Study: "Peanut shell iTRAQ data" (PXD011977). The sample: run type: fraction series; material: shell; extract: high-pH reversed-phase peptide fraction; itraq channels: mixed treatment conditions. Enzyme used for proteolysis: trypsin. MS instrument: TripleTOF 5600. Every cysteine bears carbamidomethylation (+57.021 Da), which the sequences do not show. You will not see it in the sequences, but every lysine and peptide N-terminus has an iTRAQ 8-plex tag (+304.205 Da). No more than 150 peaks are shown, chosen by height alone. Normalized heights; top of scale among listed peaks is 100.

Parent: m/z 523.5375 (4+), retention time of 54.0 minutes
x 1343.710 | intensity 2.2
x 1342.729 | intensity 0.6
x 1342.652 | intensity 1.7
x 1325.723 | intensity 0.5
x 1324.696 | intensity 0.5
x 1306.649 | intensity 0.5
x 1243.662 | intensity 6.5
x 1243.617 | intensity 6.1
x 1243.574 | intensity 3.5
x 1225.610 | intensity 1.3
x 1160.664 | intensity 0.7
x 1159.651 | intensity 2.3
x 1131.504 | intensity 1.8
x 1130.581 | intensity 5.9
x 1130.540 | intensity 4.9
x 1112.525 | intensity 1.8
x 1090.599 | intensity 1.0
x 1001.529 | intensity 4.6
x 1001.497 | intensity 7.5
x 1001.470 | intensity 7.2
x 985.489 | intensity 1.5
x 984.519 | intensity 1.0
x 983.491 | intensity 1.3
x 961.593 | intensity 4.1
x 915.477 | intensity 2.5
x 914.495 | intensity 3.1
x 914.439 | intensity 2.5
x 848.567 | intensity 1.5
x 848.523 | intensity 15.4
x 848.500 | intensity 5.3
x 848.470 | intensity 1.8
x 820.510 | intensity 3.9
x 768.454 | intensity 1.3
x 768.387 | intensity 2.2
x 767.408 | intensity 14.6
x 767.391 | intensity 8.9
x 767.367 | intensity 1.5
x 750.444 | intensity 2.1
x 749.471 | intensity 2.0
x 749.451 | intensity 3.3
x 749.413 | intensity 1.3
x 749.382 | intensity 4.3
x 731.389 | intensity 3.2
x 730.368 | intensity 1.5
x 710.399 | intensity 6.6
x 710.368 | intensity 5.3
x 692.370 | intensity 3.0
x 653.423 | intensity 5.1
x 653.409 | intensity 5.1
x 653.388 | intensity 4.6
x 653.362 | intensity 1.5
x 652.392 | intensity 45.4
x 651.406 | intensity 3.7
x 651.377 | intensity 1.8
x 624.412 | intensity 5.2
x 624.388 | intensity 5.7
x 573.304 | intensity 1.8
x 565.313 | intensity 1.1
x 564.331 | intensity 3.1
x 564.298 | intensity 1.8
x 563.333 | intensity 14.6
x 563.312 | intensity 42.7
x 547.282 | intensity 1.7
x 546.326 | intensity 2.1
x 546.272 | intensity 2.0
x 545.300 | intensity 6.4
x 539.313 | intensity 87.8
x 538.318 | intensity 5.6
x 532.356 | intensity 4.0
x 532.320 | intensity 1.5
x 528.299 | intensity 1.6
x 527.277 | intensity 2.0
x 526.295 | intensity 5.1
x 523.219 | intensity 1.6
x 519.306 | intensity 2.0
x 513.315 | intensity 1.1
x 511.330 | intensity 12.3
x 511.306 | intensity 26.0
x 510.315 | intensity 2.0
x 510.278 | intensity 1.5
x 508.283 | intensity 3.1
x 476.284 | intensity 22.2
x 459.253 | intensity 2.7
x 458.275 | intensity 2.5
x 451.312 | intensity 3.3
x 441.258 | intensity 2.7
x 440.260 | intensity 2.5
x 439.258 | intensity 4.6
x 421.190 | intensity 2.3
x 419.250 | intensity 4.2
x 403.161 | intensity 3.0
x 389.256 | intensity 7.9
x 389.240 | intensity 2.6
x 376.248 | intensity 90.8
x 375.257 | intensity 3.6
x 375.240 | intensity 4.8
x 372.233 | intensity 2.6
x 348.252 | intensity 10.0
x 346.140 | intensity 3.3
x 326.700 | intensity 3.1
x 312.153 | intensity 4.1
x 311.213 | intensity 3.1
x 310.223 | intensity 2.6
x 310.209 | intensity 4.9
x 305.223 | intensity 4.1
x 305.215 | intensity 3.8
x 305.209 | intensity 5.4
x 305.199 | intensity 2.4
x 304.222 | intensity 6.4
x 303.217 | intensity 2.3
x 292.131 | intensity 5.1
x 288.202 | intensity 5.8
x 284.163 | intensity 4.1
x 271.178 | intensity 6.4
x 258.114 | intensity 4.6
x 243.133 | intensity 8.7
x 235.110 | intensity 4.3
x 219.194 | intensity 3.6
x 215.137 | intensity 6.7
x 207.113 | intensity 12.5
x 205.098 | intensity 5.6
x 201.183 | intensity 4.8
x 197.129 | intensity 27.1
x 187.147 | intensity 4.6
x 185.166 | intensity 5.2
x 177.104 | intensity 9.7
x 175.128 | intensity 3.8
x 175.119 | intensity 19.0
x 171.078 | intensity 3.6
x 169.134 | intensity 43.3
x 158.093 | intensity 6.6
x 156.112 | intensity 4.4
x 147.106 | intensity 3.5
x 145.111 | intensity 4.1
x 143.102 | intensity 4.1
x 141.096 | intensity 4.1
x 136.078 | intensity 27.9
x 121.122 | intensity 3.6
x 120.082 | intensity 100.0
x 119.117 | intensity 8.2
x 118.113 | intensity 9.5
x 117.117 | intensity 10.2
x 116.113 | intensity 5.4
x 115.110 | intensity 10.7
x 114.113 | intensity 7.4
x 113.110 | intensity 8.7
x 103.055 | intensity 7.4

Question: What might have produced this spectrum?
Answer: AYLPVIESFGFSSTLR
Assignment confidence: 99%
Lower-ranked matches: nothing close

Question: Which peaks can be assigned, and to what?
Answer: 113.110 -> reporter ion | 114.113 -> reporter ion | 115.110 -> reporter ion | 116.113 -> reporter ion | 117.117 -> reporter ion | 118.113 -> reporter ion | 119.117 -> reporter ion | 121.122 -> reporter ion | 136.078 -> imm Y | 158.093 -> y1-NH3 | 169.134 -> int. PV-CO | 175.119 -> y1 | 197.129 -> int. PV | 205.098 -> int. FG | 215.137 -> int. TL | 243.133 -> int. IE | 271.178 -> y2-NH3 | 288.202 -> y2 | 305.209 -> tag ion | 310.209 -> int. LPV | 348.252 -> a1 | 376.248 -> b1 | 389.256 -> y3 | 458.275 -> y4-H2O | 459.253 -> y4-NH3 | 476.284 -> y4 | 511.306 -> a2 | 539.313 -> b2 | 545.300 -> y5-H2O | 563.312 -> y5 | 624.412 -> a3 | 652.392 -> b3 | 692.370 -> y6-H2O | 710.368 -> y6 | 749.382 -> y7-H2O | 749.451 -> b4 | 767.408 -> y7 | 848.523 -> b5 | 961.593 -> b6 | 983.491 -> y9-H2O | 1001.497 -> y9 | 1112.525 -> y10-H2O | 1130.540 -> y10 | 1159.651 -> b8-H2O | 1225.610 -> y11-H2O | 1243.617 -> y11 | 1324.696 -> y12-H2O